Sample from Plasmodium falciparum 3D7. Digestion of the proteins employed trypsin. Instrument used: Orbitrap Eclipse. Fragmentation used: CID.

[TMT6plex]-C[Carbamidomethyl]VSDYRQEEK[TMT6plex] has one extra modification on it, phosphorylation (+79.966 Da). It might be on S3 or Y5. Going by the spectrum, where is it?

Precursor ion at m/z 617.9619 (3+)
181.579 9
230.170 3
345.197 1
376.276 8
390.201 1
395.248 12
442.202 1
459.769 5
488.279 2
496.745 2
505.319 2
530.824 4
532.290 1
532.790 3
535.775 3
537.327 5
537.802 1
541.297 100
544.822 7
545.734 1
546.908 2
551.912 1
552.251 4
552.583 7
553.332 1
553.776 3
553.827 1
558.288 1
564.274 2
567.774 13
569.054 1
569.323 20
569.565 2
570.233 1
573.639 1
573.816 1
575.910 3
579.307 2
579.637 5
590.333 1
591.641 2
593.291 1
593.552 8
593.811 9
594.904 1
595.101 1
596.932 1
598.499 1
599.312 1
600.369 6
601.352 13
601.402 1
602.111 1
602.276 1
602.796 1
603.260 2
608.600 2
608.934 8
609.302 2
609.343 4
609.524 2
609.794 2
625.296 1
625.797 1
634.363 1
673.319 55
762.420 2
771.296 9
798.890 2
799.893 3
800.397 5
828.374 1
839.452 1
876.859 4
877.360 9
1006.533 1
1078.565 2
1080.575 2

Localized to S3: [TMT6plex]-C[Carbamidomethyl]VS[Phospho]DYRQEEK[TMT6plex]. Looking at y6(2+) at 541.297 and b4 at 771.296, the match is with S3, not with Y5.

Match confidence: 0.99
Assignments: 230.170 [tag ion], 376.276 [y1], 390.201 [b1], 459.769 [y5(2+)], 496.745 [b6-H3PO4(2+)], 505.319 [y2], 532.290 [y6-H2O(2+)], 541.297 [y6(2+)], 545.734 [b6(2+)], 558.288 [b3-H3PO4], 625.296 [b8-H3PO4(2+)], 625.797 [b8-H3PO4(2+) M+1], 634.363 [y3], 673.319 [b4-H3PO4], 762.420 [y4], 771.296 [b4]